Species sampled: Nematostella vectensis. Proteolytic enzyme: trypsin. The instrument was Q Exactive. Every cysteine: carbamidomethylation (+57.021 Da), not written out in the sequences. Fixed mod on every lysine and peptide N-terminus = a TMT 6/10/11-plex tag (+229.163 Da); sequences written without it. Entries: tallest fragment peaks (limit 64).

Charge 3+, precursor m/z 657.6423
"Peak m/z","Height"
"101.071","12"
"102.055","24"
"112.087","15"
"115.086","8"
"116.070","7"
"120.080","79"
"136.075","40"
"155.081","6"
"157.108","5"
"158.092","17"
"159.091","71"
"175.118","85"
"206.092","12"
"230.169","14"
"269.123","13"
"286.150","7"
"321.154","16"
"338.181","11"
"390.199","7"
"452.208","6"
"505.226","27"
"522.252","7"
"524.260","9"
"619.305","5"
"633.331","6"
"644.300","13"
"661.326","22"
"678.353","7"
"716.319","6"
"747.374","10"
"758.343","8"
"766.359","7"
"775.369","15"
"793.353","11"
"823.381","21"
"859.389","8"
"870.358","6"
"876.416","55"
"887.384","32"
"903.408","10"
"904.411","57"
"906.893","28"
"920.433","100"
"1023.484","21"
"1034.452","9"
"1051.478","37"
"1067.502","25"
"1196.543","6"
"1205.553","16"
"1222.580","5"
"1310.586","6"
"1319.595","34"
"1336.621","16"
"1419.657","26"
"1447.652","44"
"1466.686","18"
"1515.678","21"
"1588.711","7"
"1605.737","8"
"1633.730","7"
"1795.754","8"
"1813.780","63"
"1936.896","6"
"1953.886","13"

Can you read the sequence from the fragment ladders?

Charge 3+ and m/z 657.6423 put the neutral mass of the precursor at 1969.905 Da.

The y series is read from the C-terminus and starts from water plus a proton (19.018):
y1 175.118: +156.100 = R
y2 338.181: +163.063 = Y
y3 524.260: +186.079 = W
y5 766.359: +242.099 = tentatively N + Q, order unknown
y6 823.381: +57.022 = G
y7 920.433: +97.052 = P
y8 1067.502: +147.069 = F
y9 1196.543: +129.041 = E
y10 1310.586: +114.043 = N
y11 1466.686: +156.100 = R
From the last y ion to the whole peptide (MH+): 504.23 = tentatively C(+57.02) + D, after taking off the terminal +229.16, order unknown

b series, read from the N-terminus, starting from a proton (1.007):
b1 390.199: +389.192 = C(+57.02) with the terminal +229.16
b2 505.226: +115.027 = D
b3 661.326: +156.100 = R
b4 775.369: +114.043 = N
b5 904.411: +129.042 = E
b6 1051.478: +147.067 = F
b8 1205.553: +154.075 = tentatively G + P, order unknown
b9 1319.595: +114.042 = N
b10 1447.652: +128.057 = Q
b11 1633.730: +186.078 = W
From the final b ion to the full peptide (MH+, water subtracted): 319.17 = tentatively R + Y, order unknown

Match: CDRNEFPGNQWYR, calculated mass 1969.906 Da.

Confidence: firm
Peak labels: 175.12 (y(1)) | 338.18 (y(2)) | 524.26 (y(3)) | 766.36 (y(5)) | 823.38 (y(6)) | 920.43 (y(7)) | 1067.50 (y(8)) | 1196.54 (y(9)) | 1310.59 (y(10)) | 1466.69 (y(11)) | 390.20 (b(1)) | 505.23 (b(2)) | 661.33 (b(3)) | 775.37 (b(4)) | 904.41 (b(5)) | 1051.48 (b(6)) | 1205.55 (b(8)) | 1319.60 (b(9)) | 1447.65 (b(10)) | 1633.73 (b(11)) | 157.11 (y(1)-H2O) | 158.09 (y(1)-NH3) | 321.15 (y(2)-NH3) | 903.41 (y(7)-NH3) | 452.21 (y(7)-NH3++) | 644.30 (b(3)-NH3) | 758.34 (b(4)-NH3) | 887.38 (b(5)-NH3) | 1034.45 (b(6)-NH3) | 633.33 (a(3)) | 747.37 (a(4)) | 876.42 (a(5)) | 1023.48 (a(6)) | 1419.66 (a(10)) | 1605.74 (a(11)) | 155.08 (PG internal) | 269.12 (PGN internal) | 101.07 (immonium Q) | 102.06 (immonium E) | 112.09 (immonium R-NH3) | 120.08 (immonium F) | 136.08 (immonium Y) | 159.09 (immonium W) | 230.17 (intact tag)